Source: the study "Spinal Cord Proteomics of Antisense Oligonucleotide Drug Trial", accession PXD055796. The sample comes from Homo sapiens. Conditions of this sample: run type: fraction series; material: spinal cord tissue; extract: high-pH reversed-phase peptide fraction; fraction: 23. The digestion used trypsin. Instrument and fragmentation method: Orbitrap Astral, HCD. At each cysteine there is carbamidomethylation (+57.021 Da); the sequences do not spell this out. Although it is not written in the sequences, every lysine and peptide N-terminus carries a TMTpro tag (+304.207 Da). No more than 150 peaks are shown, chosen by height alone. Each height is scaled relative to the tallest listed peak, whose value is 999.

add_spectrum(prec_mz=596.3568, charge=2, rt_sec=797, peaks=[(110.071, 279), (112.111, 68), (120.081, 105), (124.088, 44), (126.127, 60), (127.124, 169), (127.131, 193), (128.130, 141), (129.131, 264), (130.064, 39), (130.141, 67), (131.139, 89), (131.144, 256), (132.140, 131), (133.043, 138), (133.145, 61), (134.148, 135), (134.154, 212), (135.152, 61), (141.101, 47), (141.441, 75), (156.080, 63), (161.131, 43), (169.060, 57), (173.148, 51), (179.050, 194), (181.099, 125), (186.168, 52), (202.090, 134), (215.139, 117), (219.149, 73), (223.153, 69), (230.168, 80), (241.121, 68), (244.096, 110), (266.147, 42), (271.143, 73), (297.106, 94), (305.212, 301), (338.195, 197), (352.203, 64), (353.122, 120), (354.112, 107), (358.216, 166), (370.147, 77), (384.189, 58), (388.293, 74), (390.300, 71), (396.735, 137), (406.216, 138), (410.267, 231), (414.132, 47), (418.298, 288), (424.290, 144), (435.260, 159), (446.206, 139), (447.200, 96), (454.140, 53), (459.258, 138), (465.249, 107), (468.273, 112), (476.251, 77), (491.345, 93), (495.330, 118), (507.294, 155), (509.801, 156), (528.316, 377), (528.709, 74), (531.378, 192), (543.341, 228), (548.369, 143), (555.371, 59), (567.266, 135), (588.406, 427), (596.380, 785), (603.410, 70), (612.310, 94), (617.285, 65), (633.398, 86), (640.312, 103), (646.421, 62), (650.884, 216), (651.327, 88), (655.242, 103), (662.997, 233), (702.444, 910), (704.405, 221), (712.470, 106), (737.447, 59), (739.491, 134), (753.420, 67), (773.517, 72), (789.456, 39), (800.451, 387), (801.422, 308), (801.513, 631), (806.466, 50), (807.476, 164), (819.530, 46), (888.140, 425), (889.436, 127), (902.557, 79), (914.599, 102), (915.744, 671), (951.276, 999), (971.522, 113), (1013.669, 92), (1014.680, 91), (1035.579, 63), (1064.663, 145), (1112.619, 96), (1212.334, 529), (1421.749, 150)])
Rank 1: LLGNVLVC
Confidence: fairly confident, 90%
Other possibilities: LIGNVLVC [doubtful, 10%]
These differ only by I and L, which have the same mass.
Mods: only the fixed ones
Theoretical neutral mass: 1190.7018 Da
Precursor mass error: -2.3 ppm
Matched intensity: 30%
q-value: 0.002
Measured neutral mass: 1190.699 Da
Identified fragments (first sequence): 126.127 reporter ion | 127.124 reporter ion | 127.131 reporter ion | 128.130 reporter ion | 129.131 reporter ion | 130.141 reporter ion | 131.139 reporter ion | 131.144 reporter ion | 132.140 reporter ion | 133.043 imm. C(cam) | 133.145 reporter ion | 134.148 reporter ion | 134.154 reporter ion | 135.152 reporter ion | 179.050 y_1 | 305.212 tag ion | 390.300 a_1 | 418.298 b_1 | 531.378 b_2 | 588.406 b_3 | 702.444 b_4 | 773.517 a_5 | 801.513 b_5 | 914.599 b_6 | 1013.669 b_7 | 1014.680 b_7 isotope